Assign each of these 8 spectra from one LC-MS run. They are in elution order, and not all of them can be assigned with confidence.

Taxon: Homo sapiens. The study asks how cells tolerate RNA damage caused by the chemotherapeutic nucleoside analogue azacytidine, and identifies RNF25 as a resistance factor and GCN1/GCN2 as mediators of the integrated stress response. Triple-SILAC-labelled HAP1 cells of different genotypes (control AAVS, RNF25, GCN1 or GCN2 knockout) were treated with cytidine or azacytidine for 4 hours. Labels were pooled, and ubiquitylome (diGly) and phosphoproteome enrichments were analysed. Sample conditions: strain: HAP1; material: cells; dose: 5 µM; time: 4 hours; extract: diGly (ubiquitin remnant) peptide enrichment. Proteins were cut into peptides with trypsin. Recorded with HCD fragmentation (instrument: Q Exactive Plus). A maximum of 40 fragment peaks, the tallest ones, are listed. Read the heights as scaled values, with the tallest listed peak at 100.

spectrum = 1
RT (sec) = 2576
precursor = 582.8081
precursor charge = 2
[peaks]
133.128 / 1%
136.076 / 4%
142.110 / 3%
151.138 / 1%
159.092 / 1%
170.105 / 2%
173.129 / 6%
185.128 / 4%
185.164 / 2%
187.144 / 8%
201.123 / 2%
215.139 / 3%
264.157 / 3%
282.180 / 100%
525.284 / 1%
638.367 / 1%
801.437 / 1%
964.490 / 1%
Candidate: SIYYITGESK(+4)
Match confidence: 0.90
Formula: C53H77[2H]4N11O18
Calculated monoisotopic mass: 1163.6012 Da
Bond coverage: 5 of 9
Explained peaks: 133.128 y1-H2O; 136.076 imm(Y); 151.138 y1; 173.129 a2; 201.123 b2; 525.284 y5; 638.367 y6; 801.437 y7; 964.490 y8

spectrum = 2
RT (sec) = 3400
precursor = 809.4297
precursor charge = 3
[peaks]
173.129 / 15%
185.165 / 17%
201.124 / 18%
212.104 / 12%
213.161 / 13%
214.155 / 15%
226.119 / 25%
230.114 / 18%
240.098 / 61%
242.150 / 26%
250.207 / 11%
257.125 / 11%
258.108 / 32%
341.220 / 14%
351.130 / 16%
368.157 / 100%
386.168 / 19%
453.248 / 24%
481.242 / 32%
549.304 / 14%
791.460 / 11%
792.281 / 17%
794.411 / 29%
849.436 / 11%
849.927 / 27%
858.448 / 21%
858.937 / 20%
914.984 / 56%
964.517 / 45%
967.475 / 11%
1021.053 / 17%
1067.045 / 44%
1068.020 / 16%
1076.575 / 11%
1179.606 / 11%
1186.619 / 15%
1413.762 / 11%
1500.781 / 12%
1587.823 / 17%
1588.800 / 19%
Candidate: EQQIVIQSSGGLSK(+4)DDIENMVK(+4)
Match confidence: 0.99
Formula: C101H164[2H]8N28O38S
Calculated monoisotopic mass: 2425.2610 Da
Bond coverage: 11 of 21
Explained peaks: 173.129 int(LS-CO); 185.165 int(IV-CO); 201.124 int(LS); 213.161 int(IV); 214.155 int(QI-CO); 230.114 a2; 240.098 b2-H2O; 242.150 int(QI); 250.207 y2; 257.125 int(QQ); 258.108 b2; 341.220 int(QIV); 368.157 b3-H2O; 386.168 b3; 481.242 b4-H2O; 794.411 y15++; 849.436 y16-H2O++; 849.927 y16-NH3++; 858.448 y16++; 914.984 y17++; 964.517 y18++; 967.475 y8; 1021.053 y19++; 1076.575 y20-NH3++; 1186.619 y10; 1413.762 y13; 1500.781 y14; 1587.823 y15

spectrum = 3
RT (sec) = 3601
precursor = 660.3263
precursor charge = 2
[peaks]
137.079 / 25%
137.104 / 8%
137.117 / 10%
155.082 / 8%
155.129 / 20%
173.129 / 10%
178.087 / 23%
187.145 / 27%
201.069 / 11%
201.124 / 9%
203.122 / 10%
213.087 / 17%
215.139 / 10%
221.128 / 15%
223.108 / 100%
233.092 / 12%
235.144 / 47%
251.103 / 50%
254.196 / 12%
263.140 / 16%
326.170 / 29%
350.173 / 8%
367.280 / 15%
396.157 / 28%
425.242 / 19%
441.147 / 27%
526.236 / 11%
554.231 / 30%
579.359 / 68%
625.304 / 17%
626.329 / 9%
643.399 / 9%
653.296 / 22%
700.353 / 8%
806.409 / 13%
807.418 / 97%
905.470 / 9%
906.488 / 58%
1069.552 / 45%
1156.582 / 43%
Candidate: YSYVC[+125.0477]PDLVK[+8.0142]
Match confidence: 0.90
Explained peaks: 137.117 y1-H2O; 155.129 y1; 213.087 int(PD); 223.108 a2; 233.092 b2-H2O; 235.144 int(YV-CO); 251.103 b2; 254.196 y2; 263.140 int(YV); 326.170 int(PDL); 350.173 int(SYV); 367.280 y3; 396.157 b3-H2O; 425.242 int(PDLV); 441.147 int(C[+125.0477]PD); 554.231 int(C[+125.0477]PDL); 579.359 y5; 807.418 y6; 906.488 y7; 1069.552 y8; 1156.582 y9

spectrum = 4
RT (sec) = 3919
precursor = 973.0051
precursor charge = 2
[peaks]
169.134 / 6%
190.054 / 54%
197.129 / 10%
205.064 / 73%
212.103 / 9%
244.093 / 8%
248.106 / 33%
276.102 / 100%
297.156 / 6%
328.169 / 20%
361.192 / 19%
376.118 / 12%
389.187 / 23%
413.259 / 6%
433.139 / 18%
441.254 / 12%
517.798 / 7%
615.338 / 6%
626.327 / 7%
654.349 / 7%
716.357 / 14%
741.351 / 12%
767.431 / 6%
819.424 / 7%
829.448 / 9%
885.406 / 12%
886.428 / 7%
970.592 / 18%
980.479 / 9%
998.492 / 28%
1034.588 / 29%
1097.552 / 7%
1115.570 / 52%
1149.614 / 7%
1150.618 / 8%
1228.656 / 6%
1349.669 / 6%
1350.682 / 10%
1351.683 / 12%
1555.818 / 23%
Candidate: M(ox)GAIPVMIPAQSK(gg)DGSIV at M+1
Match confidence: 0.90
Formula: C83H142N22O27S2
Calculated monoisotopic mass: 1942.9856 Da
Bond coverage: 6 of 17
Explained peaks: 169.134 int(PV-CO); 197.129 int(PV); 205.064 b2; 212.103 b3-CH4SO; 248.106 a3; 276.102 b3; 297.156 int(PAQ); 328.169 int(PVM); 361.192 a4; 389.187 b4; 441.254 int(IPVM); 626.327 int(PAQSK(gg)); 741.351 int(PAQSK(gg)D); 819.424 y7; 1097.552 y10-H2O; 1115.570 y10; 1228.656 y11; 1555.818 y14

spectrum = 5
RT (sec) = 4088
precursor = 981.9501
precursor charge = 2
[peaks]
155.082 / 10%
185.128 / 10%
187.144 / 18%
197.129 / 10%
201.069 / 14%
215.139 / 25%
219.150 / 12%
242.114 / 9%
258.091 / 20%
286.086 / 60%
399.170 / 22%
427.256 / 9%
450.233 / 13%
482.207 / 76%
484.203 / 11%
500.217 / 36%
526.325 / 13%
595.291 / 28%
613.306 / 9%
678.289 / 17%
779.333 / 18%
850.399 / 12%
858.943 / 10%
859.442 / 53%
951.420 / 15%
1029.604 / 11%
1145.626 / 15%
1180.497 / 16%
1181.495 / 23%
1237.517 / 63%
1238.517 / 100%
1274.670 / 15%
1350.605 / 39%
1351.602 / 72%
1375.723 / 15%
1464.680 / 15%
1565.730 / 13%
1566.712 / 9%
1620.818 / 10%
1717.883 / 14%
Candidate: GC[+125.0477]ITIIGGGDTATC[+125.0477]C[+125.0477]AK[+4.0251]
Match confidence: 0.90
Explained peaks: 187.144 int(IT-CO); 197.129 int(IT-H2O); 215.139 int(IT); 258.091 a2; 286.086 b2; 399.170 b3; 450.233 y3; 482.207 b4-H2O; 500.217 b4; 595.291 b5-H2O; 613.306 b5; 678.289 y4; 779.333 y5; 951.420 y7; 1180.497 y10; 1181.495 y10 isotope; 1237.517 y11; 1350.605 y12

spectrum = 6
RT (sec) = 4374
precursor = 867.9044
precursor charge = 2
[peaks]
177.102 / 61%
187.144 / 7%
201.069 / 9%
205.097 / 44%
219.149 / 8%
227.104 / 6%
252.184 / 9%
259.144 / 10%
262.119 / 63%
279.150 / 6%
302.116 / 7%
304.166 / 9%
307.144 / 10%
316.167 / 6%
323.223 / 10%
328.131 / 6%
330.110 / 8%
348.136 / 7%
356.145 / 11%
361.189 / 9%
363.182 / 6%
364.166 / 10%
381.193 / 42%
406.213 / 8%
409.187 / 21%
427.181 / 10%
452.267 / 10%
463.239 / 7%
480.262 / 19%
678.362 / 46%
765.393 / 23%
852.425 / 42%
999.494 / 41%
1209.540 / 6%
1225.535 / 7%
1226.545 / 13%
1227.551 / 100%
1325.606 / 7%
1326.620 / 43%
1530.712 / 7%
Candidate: GFGFVC[+125.0477]FSSPEEATK[+4.0251]
Match confidence: 0.90
Explained peaks: 177.102 a2; 205.097 b2; 227.104 int(PE); 252.184 y2; 262.119 b3; 304.166 int(GFV); 323.223 y3; 328.131 int(VC[+125.0477]); 356.145 int(PEE); 381.193 a4; 409.187 b4; 427.181 int(PEEA); 452.267 y4; 678.362 y6; 765.393 y7; 852.425 y8; 999.494 y9; 1209.540 y10-H2O; 1227.551 y10; 1326.620 y11; 1530.712 y13

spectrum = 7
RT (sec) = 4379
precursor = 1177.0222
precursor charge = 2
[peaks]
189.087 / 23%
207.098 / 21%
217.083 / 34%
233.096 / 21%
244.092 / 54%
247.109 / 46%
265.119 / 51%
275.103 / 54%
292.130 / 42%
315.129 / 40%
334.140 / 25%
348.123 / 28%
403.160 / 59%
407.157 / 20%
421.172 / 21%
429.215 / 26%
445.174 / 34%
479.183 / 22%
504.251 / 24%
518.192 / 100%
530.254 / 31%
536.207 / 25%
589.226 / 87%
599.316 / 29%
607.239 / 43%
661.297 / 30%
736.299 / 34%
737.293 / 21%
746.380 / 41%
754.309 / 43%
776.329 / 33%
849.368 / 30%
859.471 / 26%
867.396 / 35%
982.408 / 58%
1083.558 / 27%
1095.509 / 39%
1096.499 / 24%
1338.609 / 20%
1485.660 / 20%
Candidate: EYQDAFLFNELK(gg)GETMDTS at M+1
Match confidence: 0.99
Formula: C102H150N24O38S
Calculated monoisotopic mass: 2351.0264 Da
Bond coverage: 9 of 18
Explained peaks: 189.087 y2-H2O; 207.098 y2; 217.083 int(DT); 233.096 int(TM); 244.092 int(QD); 265.119 a2; 275.103 b2-H2O; 292.130 int(YQ); 315.129 int(QDA); 334.140 int(DAF); 348.123 int(TMD); 403.160 b3-H2O; 407.157 int(YQD); 421.172 b3; 429.215 int(K(gg)GE); 504.251 int(LFNE); 518.192 b4-H2O; 536.207 b4; 589.226 b5-H2O; 599.316 int(NELK(gg)); 607.239 b5; 661.297 y11-NH3++; 736.299 b6-H2O; 737.293 b6-NH3; 754.309 b6; 849.368 b7-H2O; 867.396 b7; 982.408 y8; 1095.509 y9; 1338.609 y11; 1485.660 y12

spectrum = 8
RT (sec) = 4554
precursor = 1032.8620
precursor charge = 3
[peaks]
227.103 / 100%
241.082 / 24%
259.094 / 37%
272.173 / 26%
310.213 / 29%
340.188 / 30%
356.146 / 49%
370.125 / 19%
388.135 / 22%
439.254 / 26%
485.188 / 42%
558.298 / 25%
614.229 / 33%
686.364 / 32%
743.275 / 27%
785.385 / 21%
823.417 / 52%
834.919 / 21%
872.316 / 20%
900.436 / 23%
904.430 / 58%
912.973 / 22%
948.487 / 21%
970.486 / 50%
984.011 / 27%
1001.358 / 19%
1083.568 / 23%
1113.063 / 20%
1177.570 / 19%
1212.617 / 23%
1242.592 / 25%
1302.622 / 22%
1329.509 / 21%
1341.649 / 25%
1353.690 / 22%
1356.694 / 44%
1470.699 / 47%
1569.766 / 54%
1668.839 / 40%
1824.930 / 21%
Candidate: YASIC[+125.0477]QQNGIVPIVEPEILPDGDHDLK[+8.0142]
Match confidence: 0.45
Not ruled out: another sequence or form, 0.55
Explained peaks: 904.430 y8; 1242.592 y11-NH3; 1302.622 b11; 1356.694 y12